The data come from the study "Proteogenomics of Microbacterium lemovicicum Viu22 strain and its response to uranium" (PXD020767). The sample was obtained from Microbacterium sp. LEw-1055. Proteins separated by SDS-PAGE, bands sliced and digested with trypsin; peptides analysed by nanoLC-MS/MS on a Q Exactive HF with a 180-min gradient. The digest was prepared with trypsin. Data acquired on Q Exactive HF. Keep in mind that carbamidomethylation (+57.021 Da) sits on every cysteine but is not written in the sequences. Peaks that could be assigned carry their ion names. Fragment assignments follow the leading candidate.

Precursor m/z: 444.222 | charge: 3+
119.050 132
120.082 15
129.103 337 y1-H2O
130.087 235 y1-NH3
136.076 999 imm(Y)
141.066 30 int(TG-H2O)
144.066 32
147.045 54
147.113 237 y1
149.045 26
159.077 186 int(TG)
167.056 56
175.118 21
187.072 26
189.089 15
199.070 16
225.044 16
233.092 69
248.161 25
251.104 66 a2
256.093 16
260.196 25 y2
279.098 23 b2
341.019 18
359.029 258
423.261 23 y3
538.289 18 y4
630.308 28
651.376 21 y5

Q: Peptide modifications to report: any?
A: The answer is no.

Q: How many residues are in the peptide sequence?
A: 11 residues long.

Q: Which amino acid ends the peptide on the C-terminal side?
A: That is lysine (K).

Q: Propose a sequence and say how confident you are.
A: YDTGDKLDYIK
Chance of being right: 0.99

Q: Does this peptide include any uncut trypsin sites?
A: The count is 1, after K6.